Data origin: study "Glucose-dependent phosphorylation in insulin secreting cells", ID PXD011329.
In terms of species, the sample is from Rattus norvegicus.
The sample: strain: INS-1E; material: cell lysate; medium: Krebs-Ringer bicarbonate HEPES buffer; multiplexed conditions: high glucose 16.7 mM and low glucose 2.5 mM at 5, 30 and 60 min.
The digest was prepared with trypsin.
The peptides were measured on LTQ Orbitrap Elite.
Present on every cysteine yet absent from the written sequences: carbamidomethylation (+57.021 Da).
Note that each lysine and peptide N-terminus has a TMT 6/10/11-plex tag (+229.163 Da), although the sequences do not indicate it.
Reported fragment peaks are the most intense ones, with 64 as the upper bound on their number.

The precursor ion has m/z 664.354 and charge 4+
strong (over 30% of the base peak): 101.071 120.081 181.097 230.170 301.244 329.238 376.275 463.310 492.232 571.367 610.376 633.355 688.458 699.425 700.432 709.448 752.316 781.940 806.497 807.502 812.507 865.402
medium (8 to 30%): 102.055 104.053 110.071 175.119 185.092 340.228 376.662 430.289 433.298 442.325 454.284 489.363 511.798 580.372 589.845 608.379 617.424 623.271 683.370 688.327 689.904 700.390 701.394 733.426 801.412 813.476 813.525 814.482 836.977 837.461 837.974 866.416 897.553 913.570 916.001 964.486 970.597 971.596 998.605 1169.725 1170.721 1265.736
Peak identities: 175.12 y1 +R; 340.23 y3 2+ +KF; 454.28 y5 2+ +LD; 511.80 y6 2+ +D; 589.85 y8 2+ +GV; 633.36 y9 2+ +S; 689.90 y10 2+ +I; 733.43 y11 2+ +S; 781.94 y12 2+ +P; 492.23 b2 +DM[Oxidation]; 623.27 b3 +M; 752.32 b4 +E; 865.40 b5 +L; 964.49 b6 +V; 836.98 y13-H2O 2+; 837.46 y13-NH3 2+; 101.07 Q immonium; 102.06 E immonium; 104.05 M immonium; 120.08 F immonium; 230.17 cleaved tag
Putative IDs:
#1 DM[Oxidation]MELVQPSISGVDLDKFR 95%
PTMs: oxidation on M2
Molecular formula: C110[13C]8H194N26[15N]2O36S2
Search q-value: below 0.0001
Species: Rattus norvegicus
Precursor neutral mass: 2653.387 Da